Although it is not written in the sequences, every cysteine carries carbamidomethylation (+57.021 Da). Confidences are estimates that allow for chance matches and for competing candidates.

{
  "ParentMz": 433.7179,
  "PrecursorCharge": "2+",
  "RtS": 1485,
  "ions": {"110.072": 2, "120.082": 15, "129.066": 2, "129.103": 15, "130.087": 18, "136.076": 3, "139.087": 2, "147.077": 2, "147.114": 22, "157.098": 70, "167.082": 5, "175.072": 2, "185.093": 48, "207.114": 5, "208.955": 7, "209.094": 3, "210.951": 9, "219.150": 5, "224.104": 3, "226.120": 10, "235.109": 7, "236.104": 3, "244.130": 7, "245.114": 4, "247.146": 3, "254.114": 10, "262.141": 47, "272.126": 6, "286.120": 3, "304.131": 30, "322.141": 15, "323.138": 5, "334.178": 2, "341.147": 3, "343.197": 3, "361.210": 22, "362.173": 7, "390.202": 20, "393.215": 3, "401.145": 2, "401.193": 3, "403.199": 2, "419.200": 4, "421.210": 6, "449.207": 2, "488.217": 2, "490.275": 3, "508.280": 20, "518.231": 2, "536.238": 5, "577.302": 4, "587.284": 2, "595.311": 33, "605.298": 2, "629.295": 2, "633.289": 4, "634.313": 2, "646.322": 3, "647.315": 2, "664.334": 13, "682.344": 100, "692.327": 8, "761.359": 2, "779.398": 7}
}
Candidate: SPSSFVDK [0.99]
Monoisotopic mass: 865.4181 Da; Mass error: +3.6 ppm; Share of listed intensity explained: 86%; Bond coverage: 7 of 7
Annotation: 682.344 [y6]; 157.098 [a2]; 185.093 [b2]; 262.141 [y2]; 595.311 [y5]; 304.131 [SSF-H2O internal]; 147.114 [y1]; 361.210 [y3]; 390.202 [y7 2+]; 508.280 [y4]; 130.087 [y1-NH3]; 120.082 [Imm-F]; 129.103 [y1-H2O]; 322.141 [SSF internal]; 664.334 [y6-H2O]; 254.114 [b3-H2O]; 235.109 [SF internal]; 362.173 [FVD internal]; 244.130 [a3]; 779.398 [y7]; 421.210 [SSFV internal]; 272.126 [b3]; 207.114 [SF-CO internal]; 219.150 [FV-CO internal]; 167.082 [b2-H2O]; 633.289 [PSSFVD internal]; 245.114 [y2-NH3]; 577.302 [y5-H2O]; 247.146 [FV internal]; 343.197 [y3-H2O]; 341.147 [b4-H2O]; 334.178 [SFV internal]; 449.207 [SFVD internal]; 488.217 [b5-H2O]; 147.077 [SS-CO internal]; 605.298 [b6]; 587.284 [b6-H2O]; 175.072 [SS internal]

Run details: In terms of species, the sample is from Homo sapiens. Note that fragmentation was by HCD.